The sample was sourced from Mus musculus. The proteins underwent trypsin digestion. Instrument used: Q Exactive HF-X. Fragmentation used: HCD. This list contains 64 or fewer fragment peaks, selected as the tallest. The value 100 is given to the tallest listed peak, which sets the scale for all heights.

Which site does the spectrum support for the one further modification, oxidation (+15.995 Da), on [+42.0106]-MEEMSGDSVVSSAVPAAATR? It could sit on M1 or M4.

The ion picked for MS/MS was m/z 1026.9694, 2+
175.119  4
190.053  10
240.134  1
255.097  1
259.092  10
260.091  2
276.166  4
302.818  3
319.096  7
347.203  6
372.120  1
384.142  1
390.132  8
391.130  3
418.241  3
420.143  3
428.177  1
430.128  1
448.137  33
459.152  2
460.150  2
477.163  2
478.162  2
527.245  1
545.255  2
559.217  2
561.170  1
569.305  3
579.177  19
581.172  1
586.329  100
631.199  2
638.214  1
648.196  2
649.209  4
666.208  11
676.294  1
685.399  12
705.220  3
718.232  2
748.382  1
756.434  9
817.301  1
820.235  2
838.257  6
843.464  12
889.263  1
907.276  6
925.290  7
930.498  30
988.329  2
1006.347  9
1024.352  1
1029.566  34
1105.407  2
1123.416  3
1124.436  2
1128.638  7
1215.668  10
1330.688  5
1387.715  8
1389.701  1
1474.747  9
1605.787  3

The site is M1, that is, [+42.0106]-M[+15.9949]EEMSGDSVVSSAVPAAATR. b(1) at 190.053, b(2) at 319.096 and b(3) at 448.137 can be explained by M1 but not by M4.

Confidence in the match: near certain
Fragment ions: 175.119 = y(1), 276.166 = y(2), 347.203 = y(3), 418.241 = y(4), 586.329 = y(6), 685.399 = y(7), 756.434 = y(8), 843.464 = y(9), 930.498 = y(10), 1029.566 = y(11), 1128.638 = y(12), 1215.668 = y(13), 1330.688 = y(14), 1387.715 = y(15), 1474.747 = y(16), 1605.787 = y(17), 190.053 = b(1), 319.096 = b(2), 448.137 = b(3), 579.177 = b(4), 666.208 = b(5), 838.257 = b(7), 925.290 = b(8), 1024.352 = b(9), 1123.416 = b(10), 569.305 = y(6)-NH3, 255.097 = b(2)-CH4SO, 384.142 = b(3)-CH4SO, 430.128 = b(3)-H2O, 561.170 = b(4)-H2O, 648.196 = b(5)-H2O, 705.220 = b(6)-H2O, 907.276 = b(8)-H2O, 1006.347 = b(9)-H2O, 1105.407 = b(10)-H2O, 420.143 = a(3), 638.214 = a(5), 240.134 = internal-PAA, 259.092 = internal-EE, 372.120 = internal-EEM-H2O, 390.132 = internal-EEM, 391.130 = internal-MSGD, 477.163 = internal-EEMS